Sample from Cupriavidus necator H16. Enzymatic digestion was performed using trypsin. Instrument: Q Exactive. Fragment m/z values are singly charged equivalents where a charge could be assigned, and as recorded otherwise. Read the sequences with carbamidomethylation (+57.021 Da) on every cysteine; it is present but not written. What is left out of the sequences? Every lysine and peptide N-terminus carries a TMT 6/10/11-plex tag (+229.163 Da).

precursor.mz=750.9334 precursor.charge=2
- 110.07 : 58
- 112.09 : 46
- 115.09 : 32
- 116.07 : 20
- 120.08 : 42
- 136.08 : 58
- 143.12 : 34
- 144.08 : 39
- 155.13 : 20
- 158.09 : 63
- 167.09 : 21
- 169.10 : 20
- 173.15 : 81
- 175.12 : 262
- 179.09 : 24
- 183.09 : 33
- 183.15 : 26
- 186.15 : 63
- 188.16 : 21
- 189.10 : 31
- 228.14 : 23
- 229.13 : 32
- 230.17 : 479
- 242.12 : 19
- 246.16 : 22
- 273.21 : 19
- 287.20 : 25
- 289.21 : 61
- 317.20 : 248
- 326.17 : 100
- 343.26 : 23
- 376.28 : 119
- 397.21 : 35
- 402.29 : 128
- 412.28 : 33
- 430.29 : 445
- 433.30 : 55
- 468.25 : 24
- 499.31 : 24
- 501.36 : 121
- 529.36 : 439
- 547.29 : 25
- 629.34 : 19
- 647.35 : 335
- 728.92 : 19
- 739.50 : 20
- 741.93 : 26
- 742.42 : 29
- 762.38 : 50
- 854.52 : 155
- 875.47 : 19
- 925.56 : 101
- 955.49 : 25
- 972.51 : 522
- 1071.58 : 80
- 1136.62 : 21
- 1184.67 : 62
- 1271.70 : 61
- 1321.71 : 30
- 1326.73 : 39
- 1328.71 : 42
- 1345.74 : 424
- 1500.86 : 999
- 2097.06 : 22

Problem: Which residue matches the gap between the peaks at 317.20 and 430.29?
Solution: The gap comes to 113.09. The residue that fits is leucine or isoleucine (L/I), residue mass 113.08.

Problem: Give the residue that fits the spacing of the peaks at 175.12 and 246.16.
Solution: The gap amounts to 71.04; the matching residue is alanine (A) at residue mass 71.04.

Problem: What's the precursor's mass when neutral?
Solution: (m/z − 1.00728) × 2 = 1499.852 Da.

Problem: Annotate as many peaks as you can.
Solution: 112.09 Imm-R-NH3; 158.09 y1-NH3; 175.12 y1; 229.13 y2-NH3; 230.17 tag ion; 246.16 y2; 289.21 a1; 317.20 b1; 326.17 int. PLD; 397.21 int. PLDA; 402.29 a2; 412.28 b2-H2O; 430.29 b2; 468.25 int. PLDAA; 501.36 a3; 529.36 b3; 629.34 y7-H2O; 647.35 y7; 739.50 b5; 741.93 parent-H2O²⁺; 742.42 parent-NH3²⁺; 762.38 y8; 854.52 b6; 875.47 y9; 925.56 b7; 955.49 y10-NH3; 972.51 y10; 1071.58 y11; 1184.67 b10; 1500.86 parent

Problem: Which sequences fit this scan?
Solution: SLVPLDAASTAAR (99%)

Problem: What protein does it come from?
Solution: Delta(1)-pyrroline-2-carboxylate reductase family protein (H16_A3673, Q0K5J1), residues 2 to 14.